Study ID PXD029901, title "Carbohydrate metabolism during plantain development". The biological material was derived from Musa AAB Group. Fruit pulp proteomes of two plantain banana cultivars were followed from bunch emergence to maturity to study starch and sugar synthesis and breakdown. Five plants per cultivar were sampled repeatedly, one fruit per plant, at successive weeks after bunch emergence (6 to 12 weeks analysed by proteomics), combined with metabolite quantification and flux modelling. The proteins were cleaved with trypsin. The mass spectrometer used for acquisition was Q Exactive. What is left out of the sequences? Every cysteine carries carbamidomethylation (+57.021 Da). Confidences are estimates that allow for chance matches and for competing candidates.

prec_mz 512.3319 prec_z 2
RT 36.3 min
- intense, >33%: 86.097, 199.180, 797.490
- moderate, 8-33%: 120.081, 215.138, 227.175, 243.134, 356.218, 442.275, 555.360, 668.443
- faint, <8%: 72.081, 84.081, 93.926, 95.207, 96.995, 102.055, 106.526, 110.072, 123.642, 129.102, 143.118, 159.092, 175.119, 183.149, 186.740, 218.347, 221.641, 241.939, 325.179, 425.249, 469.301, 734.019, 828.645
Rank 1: ILEIIPLGR
Estimated probability: 99%
Molecular formula: C48H86N12O12
Theoretical neutral mass: 1022.6488 Da
Error: +0.4 ppm
Matched intensity: 86%
Cleavages seen: 5 of 8
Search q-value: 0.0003
Annotation: 175.119 = y1, 442.275 = y4, 221.641 = y4²⁺, 555.360 = y5, 668.443 = y6, 797.490 = y7, 227.175 = b2, 356.218 = b3, 469.301 = b4, 425.249 = y4-NH3, 199.180 = a2, 215.138 = LE-CO internal, 243.134 = LE internal, 86.097 = immonium L/I, 102.055 = immonium E